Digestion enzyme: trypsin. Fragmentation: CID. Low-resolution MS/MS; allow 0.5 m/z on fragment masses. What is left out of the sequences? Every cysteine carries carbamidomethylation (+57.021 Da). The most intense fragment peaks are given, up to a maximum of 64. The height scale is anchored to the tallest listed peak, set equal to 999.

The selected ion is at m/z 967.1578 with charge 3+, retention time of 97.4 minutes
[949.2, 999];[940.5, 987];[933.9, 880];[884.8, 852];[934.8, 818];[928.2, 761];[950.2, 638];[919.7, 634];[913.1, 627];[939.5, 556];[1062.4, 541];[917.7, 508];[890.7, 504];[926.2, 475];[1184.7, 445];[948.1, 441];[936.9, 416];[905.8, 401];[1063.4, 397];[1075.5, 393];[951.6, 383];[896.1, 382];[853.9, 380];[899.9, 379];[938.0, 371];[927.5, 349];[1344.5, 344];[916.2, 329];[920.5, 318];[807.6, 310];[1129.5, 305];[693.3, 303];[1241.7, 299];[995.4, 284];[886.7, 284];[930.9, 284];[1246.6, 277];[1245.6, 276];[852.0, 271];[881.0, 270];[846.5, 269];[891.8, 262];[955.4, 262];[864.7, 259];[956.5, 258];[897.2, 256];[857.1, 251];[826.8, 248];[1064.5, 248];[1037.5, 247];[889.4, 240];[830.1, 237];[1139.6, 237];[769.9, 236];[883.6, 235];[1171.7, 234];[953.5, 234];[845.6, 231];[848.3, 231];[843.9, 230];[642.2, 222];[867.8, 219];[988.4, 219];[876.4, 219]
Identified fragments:
642.2: b6
913.1: b17^2+
919.7: y18^2+
949.2: b8
950.2: b8 M+1
988.4: y9
1062.4: b9
1063.4: b9 M+1
1075.5: y10
1129.5: y21^2+
1241.7: b23^2+
1245.6: y12
1344.5: y13
Candidates:
- DVPCAVFCIPPLSVVGLSEQEALAEAK | probable
Molecular formula: C128H207N31O41S2; Theoretical neutral mass: 2898.4507 Da; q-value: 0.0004; Neutral mass: 2898.452 Da